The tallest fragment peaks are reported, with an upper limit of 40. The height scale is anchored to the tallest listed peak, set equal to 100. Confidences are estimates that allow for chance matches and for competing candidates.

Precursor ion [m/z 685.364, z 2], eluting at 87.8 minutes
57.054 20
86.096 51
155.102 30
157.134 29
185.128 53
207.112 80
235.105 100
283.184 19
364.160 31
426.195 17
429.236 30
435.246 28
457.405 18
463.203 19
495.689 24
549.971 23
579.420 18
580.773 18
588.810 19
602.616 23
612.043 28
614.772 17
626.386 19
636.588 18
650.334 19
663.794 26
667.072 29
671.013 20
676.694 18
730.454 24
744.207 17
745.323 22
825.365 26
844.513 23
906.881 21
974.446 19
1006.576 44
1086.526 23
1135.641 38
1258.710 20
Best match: ALVLEVYFACNK
Est. probability: 25%
Alternative assignments: something else, probability 75%
Measured neutral mass: 1368.713 Da
Matched peaks:
364.160: y(3) +CNK
745.323: y(6) +YFA
1086.526: y(9) +LEV
185.128: b(2) +AL
1006.576: b(9)
157.134: a(2)
86.096: immonium L/I

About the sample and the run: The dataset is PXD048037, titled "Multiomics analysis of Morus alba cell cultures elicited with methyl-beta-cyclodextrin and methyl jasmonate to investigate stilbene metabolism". Origin (species): Morus alba. The sample: material: suspension culture cells; extract: total protein, phenol extraction, tryptic digest. Digest: trypsin. MS2 spectra: CID, acquired on 6550 iFunnel Q-TOF LC/MS.